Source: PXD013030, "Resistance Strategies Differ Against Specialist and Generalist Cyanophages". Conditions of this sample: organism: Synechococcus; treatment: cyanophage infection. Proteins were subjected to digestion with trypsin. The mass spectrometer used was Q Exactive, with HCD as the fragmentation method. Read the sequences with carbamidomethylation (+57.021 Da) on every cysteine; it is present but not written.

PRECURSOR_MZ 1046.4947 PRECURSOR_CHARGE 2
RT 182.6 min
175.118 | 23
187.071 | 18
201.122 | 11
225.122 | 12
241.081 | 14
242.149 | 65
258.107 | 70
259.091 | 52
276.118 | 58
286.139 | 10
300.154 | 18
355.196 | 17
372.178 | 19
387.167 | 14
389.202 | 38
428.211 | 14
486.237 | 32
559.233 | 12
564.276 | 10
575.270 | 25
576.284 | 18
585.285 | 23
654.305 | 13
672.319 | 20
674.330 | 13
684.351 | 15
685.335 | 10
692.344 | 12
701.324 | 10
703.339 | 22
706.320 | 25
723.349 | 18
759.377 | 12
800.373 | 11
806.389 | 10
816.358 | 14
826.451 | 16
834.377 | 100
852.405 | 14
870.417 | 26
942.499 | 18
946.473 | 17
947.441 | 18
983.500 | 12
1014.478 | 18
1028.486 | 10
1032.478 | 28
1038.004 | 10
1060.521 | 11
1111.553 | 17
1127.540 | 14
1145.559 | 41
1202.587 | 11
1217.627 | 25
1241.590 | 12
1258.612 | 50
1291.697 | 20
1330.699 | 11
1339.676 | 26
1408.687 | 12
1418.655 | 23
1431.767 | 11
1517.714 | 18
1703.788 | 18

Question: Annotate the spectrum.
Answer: internal-GE 187.07, internal-LQ 242.15, y2-H2O 258.11, y2-NH3 259.09, y2 276.12, internal-VGE 286.14, internal-GEL 300.15, internal-PSAV 355.20, y3-NH3 372.18, b4 387.17, y3 389.20, internal-GELQ 428.21, b5 486.24, y5 575.27, internal-PTLGTD 585.29, y6 674.33, b7 706.32, a8 806.39, b8 834.38, b10 1032.48, y10 1060.52, b11-H2O 1127.54, b11 1145.56, b12 1202.59, y12-NH3 1241.59, y12 1258.61, b14 1418.66, b15 1517.71, b17 1703.79

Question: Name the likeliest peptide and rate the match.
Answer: MPSAVGYQPTLGTDVGELQE (prob. 95%)